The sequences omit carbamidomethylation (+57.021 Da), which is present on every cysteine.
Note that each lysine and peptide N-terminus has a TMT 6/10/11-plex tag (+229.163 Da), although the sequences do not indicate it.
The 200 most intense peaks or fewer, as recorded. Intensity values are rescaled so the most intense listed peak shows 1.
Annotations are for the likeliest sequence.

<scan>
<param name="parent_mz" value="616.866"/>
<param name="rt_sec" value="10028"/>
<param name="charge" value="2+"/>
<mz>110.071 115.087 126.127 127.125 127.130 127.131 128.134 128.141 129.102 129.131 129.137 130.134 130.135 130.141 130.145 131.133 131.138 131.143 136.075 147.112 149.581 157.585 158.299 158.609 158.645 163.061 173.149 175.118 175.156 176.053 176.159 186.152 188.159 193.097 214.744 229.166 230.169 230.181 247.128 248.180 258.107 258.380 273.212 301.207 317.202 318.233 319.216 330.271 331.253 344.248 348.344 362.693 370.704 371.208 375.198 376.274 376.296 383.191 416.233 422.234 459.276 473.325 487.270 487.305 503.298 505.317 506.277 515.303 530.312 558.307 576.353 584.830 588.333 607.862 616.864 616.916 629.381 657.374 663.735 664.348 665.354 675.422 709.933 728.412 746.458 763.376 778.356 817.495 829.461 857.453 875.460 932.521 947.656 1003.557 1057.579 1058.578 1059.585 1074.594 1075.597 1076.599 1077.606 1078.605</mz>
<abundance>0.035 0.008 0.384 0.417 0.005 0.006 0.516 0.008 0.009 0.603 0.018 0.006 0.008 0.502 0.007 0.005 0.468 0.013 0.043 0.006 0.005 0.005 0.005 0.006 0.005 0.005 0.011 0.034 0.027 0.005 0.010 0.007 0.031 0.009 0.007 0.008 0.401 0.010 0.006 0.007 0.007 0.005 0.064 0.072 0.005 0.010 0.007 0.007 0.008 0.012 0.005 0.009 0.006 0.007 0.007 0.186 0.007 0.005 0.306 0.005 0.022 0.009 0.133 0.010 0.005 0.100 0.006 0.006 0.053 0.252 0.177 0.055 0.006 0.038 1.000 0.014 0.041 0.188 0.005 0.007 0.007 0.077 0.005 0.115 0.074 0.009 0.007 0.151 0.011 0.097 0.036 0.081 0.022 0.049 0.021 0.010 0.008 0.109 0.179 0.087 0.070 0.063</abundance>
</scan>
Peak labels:
m/z 126.127: tag reporter
m/z 127.125: tag reporter
m/z 127.130: tag reporter
m/z 127.131: tag reporter
m/z 128.134: tag reporter
m/z 128.141: tag reporter
m/z 129.131: tag reporter
m/z 129.137: tag reporter
m/z 130.134: tag reporter
m/z 130.135: tag reporter
m/z 130.141: tag reporter
m/z 130.145: tag reporter
m/z 131.133: tag reporter
m/z 131.138: tag reporter
m/z 131.143: tag reporter
m/z 230.169: tag ion
m/z 258.107: internal DAA
m/z 273.212: a(1)+
m/z 301.207: b(1)+
m/z 376.274: y(1)+
m/z 416.233: b(2)+
m/z 459.276: a(3)+
m/z 487.270: b(3)+
m/z 487.305: y(2)-H2O+
m/z 505.317: y(2)+
m/z 530.312: a(4)+
m/z 558.307: b(4)+
m/z 576.353: y(3)+
m/z 607.862: precursor-H2O++
m/z 616.864: precursor++
m/z 629.381: a(5)+
m/z 657.374: b(5)+
m/z 675.422: y(4)+
m/z 728.412: b(6)+
m/z 746.458: y(5)+
m/z 817.495: y(6)+
m/z 829.461: a(7)+
m/z 857.453: b(7)+
m/z 932.521: y(7)+
Assignment: ADAAVAEK
Match confidence: 99%
Modified residues: only the fixed ones
Chemical formula: C48[13C]8H95N11[15N]2O17
Calculated mass: 1231.7178 Da
Intensity explained: 85%
Taxon: Chlamydomonas reinhardtii

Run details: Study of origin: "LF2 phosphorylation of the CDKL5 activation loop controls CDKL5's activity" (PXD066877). The sample comes from Chlamydomonas reinhardtii. Sample conditions: method: TMT 6-plex, Q Exactive Plus. Enzyme: trypsin. The fragments were produced by HCD.